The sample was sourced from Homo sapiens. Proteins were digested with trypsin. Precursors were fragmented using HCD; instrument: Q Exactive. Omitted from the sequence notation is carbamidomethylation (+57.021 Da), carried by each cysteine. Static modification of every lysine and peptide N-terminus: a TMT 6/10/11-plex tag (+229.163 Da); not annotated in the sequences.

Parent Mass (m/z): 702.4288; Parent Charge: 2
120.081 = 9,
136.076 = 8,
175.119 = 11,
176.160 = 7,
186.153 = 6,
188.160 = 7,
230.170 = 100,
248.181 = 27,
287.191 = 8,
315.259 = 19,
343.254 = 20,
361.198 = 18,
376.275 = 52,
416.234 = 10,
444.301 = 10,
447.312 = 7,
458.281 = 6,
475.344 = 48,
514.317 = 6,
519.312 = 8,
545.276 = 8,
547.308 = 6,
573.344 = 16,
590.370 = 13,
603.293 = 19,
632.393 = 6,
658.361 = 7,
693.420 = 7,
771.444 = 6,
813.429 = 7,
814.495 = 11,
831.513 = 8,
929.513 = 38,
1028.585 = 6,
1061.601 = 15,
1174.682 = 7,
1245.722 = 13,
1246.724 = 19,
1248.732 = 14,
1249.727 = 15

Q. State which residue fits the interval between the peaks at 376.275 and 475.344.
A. The gap amounts to 99.069; the matching residue is valine (V) at residue mass 99.068.

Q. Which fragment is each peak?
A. 230.170 cleaved tag | 376.275 y(1) | 475.344 y(2) | 929.513 b(6) | 343.254 b(1) | 315.259 a(1) | 573.344 b(3) | 1061.601 y(7) | 590.370 y(3) | 444.301 b(2) | 831.513 y(5) | 693.420 precursor-H2O 2+ | 1028.585 b(7)

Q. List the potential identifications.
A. LTEQLDVK 99%

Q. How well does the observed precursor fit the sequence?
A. The error is -0.5 ppm relative to the theoretical m/z of 702.4291.

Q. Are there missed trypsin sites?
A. Missed sites: 0.

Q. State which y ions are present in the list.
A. y1, y2, y3, y5 and y7.